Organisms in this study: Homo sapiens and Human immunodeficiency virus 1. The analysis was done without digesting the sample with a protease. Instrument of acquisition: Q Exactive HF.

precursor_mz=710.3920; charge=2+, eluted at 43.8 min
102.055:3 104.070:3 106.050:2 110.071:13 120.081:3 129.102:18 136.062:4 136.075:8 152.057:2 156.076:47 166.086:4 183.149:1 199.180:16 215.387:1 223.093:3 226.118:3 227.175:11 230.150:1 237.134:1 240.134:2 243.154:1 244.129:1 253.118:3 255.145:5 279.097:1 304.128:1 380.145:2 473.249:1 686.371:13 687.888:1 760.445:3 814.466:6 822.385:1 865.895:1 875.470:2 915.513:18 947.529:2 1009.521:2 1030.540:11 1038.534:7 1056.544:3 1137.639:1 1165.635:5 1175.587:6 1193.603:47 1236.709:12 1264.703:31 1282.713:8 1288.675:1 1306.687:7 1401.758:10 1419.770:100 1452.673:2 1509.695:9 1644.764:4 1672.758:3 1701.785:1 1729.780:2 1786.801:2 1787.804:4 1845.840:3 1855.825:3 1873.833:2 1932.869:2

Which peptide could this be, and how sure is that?
1. LIYDTKGRFAVH, probability 99%

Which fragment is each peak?
| m/z | ion |
|---|---|
| 156.076 | y1 |
| 255.145 | y2 |
| 473.249 | y4 |
| 686.371 | y6 |
| 814.466 | y7 |
| 915.513 | y8 |
| 1030.540 | y9 |
| 1193.603 | y10 |
| 1306.687 | y11 |
| 227.175 | b2 |
| 947.529 | b8 |
| 1165.635 | b10 |
| 1264.703 | b11 |
| 237.134 | y2-18 |
| 1175.587 | y10-18 |
| 1288.675 | y11-18 |
| 199.180 | a2 |
| 1137.639 | a10 |
| 1236.709 | a11 |
| 1419.770 | parent |
| 230.150 | internal TK |
| 279.097 | internal YD |
| 380.145 | internal YDT |
| 110.071 | imm. H |
| 120.081 | imm. F |
| 136.075 | imm. Y |

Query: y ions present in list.
y1, y2, y4, y6, y7, y8, y9, y10 and y11.

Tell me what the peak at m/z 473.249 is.
The annotation at m/z 473.249 is y4, which stands for the last 4 residues (FAVH), charge 1+.

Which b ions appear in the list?
b2, b8, b10 and b11.